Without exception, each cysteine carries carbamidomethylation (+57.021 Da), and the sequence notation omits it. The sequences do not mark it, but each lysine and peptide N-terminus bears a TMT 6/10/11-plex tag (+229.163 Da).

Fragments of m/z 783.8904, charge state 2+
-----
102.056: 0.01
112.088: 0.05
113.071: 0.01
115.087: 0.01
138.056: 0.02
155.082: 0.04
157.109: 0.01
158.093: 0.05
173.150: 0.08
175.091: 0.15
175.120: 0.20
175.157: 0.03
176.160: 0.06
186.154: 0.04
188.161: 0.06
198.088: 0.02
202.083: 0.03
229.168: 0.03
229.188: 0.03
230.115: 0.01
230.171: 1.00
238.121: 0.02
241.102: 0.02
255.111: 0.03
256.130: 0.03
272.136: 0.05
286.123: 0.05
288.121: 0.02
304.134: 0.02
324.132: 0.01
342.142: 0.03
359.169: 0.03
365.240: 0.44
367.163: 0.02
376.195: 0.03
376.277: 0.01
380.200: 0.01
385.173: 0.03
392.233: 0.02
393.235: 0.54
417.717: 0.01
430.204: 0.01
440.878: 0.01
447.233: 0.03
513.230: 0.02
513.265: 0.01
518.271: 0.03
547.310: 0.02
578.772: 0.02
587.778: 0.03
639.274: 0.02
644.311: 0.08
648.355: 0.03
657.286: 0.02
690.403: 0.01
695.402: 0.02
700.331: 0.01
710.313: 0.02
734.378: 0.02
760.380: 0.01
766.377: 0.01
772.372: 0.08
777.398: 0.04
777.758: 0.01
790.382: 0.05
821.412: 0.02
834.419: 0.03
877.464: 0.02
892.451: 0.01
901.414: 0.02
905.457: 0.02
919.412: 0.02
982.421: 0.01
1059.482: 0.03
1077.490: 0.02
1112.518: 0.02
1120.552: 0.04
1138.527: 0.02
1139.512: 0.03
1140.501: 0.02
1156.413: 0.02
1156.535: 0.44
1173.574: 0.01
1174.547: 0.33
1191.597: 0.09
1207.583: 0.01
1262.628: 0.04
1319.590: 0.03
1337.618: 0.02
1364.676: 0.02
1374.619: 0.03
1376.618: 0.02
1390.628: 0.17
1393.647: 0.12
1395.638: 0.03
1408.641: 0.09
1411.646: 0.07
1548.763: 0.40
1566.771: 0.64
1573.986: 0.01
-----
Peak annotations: no assignments
Proposed peptide: none found
Precursor neutral mass: 1565.766 Da

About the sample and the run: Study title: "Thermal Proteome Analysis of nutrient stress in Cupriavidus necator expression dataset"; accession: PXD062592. Species: Cupriavidus necator H16. Recorded for this sample: strain: H16; material: cells. The enzyme used for digestion was trypsin. These spectra were measured on Q Exactive. These are deconvoluted peaks, so an ion of higher charge, the precursor included, can appear at its 1+ m/z.